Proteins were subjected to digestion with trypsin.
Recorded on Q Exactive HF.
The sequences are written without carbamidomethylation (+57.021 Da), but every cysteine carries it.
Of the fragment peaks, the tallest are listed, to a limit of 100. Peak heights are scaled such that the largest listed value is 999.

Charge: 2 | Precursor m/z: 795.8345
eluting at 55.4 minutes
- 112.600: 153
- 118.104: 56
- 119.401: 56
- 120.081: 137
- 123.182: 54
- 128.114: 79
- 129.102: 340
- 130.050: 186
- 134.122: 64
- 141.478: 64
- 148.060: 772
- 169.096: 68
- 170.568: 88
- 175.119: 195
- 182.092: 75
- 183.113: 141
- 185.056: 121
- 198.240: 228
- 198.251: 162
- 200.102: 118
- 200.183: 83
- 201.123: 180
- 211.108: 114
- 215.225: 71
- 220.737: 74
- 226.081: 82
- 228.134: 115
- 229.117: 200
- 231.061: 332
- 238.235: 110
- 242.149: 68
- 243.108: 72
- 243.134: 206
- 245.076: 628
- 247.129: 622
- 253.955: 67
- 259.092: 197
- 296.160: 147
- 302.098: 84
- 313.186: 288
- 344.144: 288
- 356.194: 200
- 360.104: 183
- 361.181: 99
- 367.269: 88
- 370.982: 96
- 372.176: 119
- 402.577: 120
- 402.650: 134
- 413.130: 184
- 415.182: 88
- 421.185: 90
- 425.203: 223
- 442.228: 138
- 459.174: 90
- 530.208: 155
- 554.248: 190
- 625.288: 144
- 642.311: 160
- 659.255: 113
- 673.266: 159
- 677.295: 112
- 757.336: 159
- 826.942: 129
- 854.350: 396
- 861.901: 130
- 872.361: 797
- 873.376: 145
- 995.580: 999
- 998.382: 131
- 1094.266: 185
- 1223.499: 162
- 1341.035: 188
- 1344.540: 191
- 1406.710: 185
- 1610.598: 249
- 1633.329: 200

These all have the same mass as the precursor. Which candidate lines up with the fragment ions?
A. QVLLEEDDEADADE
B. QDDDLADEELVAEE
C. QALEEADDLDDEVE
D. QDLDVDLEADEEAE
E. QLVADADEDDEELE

C: QALEEADDLDDEVE.

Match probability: 0.99
Marked peaks: 130.050 y1-H2O+ | 148.060 y1+ | 182.092 b2-H2O+ | 200.102 b2+ | 229.117 y2-H2O+ | 247.129 y2+ | 296.160 b3-NH3+ | 302.098 internal ADD | 313.186 b3+ | 344.144 internal DDL | 360.104 internal DDE | 372.176 internal LEE | 415.182 internal ADDL | 425.203 b4-NH3+ | 442.228 b4+ | 459.174 internal DDLD | 554.248 b5-NH3+ | 625.288 b6-NH3+ | 642.311 b6+ | 757.336 b7+ | 854.350 b8-H2O+ | 872.361 b8+ | 1344.540 b12+